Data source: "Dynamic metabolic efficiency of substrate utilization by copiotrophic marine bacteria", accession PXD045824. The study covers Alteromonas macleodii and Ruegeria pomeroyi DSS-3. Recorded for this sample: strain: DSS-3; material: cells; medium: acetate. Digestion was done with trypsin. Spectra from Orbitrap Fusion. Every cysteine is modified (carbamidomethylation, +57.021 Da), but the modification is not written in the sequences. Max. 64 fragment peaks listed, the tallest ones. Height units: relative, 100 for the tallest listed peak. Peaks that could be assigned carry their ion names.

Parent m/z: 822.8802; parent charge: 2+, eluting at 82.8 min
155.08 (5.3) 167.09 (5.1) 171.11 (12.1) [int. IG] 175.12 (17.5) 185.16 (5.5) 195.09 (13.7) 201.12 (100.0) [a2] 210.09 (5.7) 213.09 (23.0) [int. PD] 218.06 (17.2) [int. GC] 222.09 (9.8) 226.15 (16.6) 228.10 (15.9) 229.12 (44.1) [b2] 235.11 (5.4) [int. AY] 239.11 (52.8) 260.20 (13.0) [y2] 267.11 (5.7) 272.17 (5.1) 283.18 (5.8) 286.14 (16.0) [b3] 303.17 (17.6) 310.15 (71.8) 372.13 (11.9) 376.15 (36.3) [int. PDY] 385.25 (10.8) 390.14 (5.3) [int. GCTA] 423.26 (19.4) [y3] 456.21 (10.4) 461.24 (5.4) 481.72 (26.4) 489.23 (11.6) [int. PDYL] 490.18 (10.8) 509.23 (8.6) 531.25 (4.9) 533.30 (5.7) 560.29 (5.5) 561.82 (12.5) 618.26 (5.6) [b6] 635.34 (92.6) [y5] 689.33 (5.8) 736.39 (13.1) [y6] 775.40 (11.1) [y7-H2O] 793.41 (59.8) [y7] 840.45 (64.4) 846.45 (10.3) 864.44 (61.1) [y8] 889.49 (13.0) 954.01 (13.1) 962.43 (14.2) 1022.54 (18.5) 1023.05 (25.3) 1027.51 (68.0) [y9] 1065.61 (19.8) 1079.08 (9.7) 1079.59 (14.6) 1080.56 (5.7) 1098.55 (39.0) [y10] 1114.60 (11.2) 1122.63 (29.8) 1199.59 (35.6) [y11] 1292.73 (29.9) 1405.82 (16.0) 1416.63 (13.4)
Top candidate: DIGCTAYAGTPDYLK (99%)
Calculated monoisotopic mass: 1643.7501 Da; Mass error: -2.6 ppm; Backbone bonds with an ion: 11 of 14; Measured neutral mass: 1643.746 Da; Residues the ladder does not order: D1-I2, P11-D12, L14-K15
Probably co-isolated: THALHEASDVLGLGPKPTQELPR, 3+, precursor 822.77. Ions: 175.12 [y1] | 239.11 [b2] | 310.15 [b3] | 385.25 [y3] | 689.33 [b6] | 840.45 [y7] | 962.43 [b9] | 1065.61 [y9] | 1122.63 [y10] | 1292.73 [y12]